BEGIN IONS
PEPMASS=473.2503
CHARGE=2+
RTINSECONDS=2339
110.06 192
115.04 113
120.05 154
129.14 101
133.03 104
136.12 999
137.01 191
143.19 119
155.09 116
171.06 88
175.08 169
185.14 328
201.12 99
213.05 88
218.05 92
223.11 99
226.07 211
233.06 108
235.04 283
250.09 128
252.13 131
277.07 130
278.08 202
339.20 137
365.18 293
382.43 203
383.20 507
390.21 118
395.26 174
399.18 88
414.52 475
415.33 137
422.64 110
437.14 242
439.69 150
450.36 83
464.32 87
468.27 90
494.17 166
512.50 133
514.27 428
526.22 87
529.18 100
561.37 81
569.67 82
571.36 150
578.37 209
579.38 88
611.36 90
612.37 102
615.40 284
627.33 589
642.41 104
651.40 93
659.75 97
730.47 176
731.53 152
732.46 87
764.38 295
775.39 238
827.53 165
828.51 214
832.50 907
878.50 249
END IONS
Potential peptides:
  LGC(cam)FEIAK(+8) (prob. 99%)
Modifications: carbamidomethylation on C3 and a heavy SILAC label on K8 | Formula: C36[13C]6H68N8[15N]2O12S | Monoisotopic mass: 944.4881 Da | Error: -2.2 ppm | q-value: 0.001 | From protein: Protein O-GlcNAcase (OGA, O60502) | Position in protein: 894-901 | Measured neutral mass: 944.486 Da
Assigned peaks: 832.50 -> y7, 615.40 -> y5, 775.39 -> y6, 226.07 -> y2, 120.05 -> immonium F, 339.20 -> y3, 143.19 -> a2, 155.09 -> y1, 468.27 -> y4, 171.06 -> b2, 464.32 -> prec-H2O++

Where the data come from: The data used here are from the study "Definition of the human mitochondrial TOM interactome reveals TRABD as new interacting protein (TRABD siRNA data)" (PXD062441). The sample material stems from Homo sapiens. Recorded for this sample: strain: HEK293 Flp-In T-REx; material: whole cell lysate; medium: SILAC DMEM high glucose with 10% dialyzed FBS; time: 72 h after siRNA transfection; silac mix: TRABD siRNA versus non-targeting siRNA. For digestion, trypsin was used. MS2 spectra: HCD, acquired on Orbitrap Ascend. The fragment scans are low resolution (about ±0.5 m/z).